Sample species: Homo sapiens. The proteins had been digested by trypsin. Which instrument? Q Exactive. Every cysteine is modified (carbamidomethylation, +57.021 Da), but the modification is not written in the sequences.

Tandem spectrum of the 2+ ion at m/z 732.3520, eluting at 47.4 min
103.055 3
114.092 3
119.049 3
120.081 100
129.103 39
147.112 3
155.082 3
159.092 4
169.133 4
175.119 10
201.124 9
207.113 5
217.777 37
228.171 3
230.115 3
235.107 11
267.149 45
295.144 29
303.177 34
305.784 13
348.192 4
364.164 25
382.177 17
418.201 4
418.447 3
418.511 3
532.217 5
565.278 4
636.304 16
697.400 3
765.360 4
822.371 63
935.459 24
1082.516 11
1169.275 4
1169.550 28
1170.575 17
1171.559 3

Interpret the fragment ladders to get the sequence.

The precursor m/z of 732.3520 at charge 2+ translates to a neutral mass of 1462.689 Da.

y ions read from the C-terminal end; the starting point is water plus a proton (19.018):
y1 175.119: +156.101 = R
y ion 303.177: +128.058 = a gap consistent with Q, or A + G
y ion 418.201: +115.024 = D
y ion 565.278: +147.077 = F
y ion 636.304: +71.026 = A
y ion 765.360: +129.056 = E
y ion 822.371: +57.011 = G
y ion 935.459: +113.088 = L/I
y ion 1082.516: +147.057 = F
y ion 1169.550: +87.034 = S
End of the y ladder to MH+: 294.15 = a gap consistent with F + F

b series from the N-terminal end, starting value H+ (1.007):
b2 295.144: +294.137 = a gap consistent with F + F
b3 382.177: +87.033 = S

These steps get as far as {294.137}SFLGEAFD{128.058}R, leaving the gaps open. Mass does not tell L from I, so L stands for either.

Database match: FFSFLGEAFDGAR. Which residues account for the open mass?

294.137 = FF (calculated 294.137)
128.058 = GA (calculated 128.059)
The peptide's calculated mass is 1462.688 Da.

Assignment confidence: high
Peak annotations: 120.081 is imm. F; 822.371 is y(8); 267.149 is a(2); 303.177 is y(3); 295.144 is b(2); 1169.550 is y(11); 364.164 is b(3)-H2O; 935.459 is y(9); 382.177 is b(3); 636.304 is y(6); 1082.516 is y(10); 235.107 is FS internal; 175.119 is y(1); 207.113 is FS-CO internal; 765.360 is y(7); 565.278 is y(5); 418.201 is y(4); 348.192 is SFL internal